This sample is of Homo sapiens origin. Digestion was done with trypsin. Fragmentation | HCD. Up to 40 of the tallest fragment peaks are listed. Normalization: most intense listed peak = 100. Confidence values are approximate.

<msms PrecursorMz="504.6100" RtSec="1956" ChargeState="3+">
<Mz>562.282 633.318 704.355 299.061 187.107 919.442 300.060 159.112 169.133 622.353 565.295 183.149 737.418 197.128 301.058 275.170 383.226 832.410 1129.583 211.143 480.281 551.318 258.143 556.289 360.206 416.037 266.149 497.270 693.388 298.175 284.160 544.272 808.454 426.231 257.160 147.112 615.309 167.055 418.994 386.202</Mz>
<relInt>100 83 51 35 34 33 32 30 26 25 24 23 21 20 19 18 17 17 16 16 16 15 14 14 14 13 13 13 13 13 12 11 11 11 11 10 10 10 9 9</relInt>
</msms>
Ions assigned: 147.11 y1 | 159.11 a2 | 169.13 int. PV-CO | 183.15 int. PL-CO | 187.11 b2 | 197.13 int. PV | 211.14 int. PL | 257.16 y2-H2O | 258.14 y2-NH3 | 266.15 b3-H2O | 275.17 y2 | 284.16 b3 | 298.18 int. PLS | 383.23 b4 | 386.20 y3-H2O | 426.23 int. PLSGA | 480.28 b5 | 497.27 int. PLSGAA | 544.27 y5-H2O | 551.32 int. PVPLSG | 556.29 y12-H2O^2+ | 562.28 y5 | 565.30 y12^2+ | 615.31 y6-H2O | 633.32 y6 | 704.36 y7 | 737.42 b8 | 808.45 b9 | 832.41 y9 | 919.44 y10 | 1129.58 y12
Peptide matches: {"VSPVPLSGAAAGTEQK": "probable"}
Modified residues: none | Elemental formula: C65H110N18O23 | Error: +6.0 ppm | Explained intensity: 81% | Bond coverage: 12 of 15 | Protein: Zinc finger protein 462 (ZNF462, Q96JM2) | Position in protein: 2171-2186 | Precursor neutral mass: 1510.808 Da | Residues whose order the peaks leave open: V1-S2, G12-E14